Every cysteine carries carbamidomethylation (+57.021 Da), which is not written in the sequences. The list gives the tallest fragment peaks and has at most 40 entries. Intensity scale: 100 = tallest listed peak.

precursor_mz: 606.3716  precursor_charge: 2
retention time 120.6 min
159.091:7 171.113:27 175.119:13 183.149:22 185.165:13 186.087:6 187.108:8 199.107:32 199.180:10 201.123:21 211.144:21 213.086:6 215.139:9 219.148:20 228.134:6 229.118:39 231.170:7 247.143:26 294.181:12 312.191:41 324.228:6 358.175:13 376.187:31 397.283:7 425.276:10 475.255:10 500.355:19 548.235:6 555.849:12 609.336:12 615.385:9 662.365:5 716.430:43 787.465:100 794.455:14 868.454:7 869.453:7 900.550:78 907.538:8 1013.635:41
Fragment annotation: 175.119 y1, 500.355 y4, 615.385 y5, 716.430 y6, 787.465 y7, 900.550 y8, 1013.635 y9, 555.849 y10++, 199.107 b2, 312.191 b3, 425.276 b4, 294.181 b3-H2O, 171.113 a2, 397.283 a4, 183.149 int(PL-CO), 211.144 int(PL), 324.228 int(PLL)
Likeliest peptide: TPLLATDVIIR, 99%
Chemical formula: C55H98N14O16; Monoisotopic mass: 1210.7285 Da; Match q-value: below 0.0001; Protein: 8-OXO-dGTPase domain (MutT domain) (mutT, O67435); Taxon: Aquifex aeolicus; Neutral mass: 1210.729 Da; Order taken from the database: V8-I10
Likely interfering peptide: IGTM(+15.99)EVESALVSHPDVAEAAVIGKPHEVK (5+), giving 548.235 b5, 609.336 y5, 794.455 y7, 907.538 y8

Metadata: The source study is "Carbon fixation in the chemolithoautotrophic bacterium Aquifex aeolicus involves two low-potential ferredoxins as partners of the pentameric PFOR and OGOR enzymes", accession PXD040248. Material from Aquifex aeolicus was analysed. Experimental condition: strain: VF5; material: cells; medium: SME mineral medium with thiosulfate under H2/CO2; time: late exponential phase; extract: total protein extract (5% SDS), S-Trap digestion. The protein sample was treated with trypsin for digestion. Instrument: Q Exactive; fragmentation: HCD.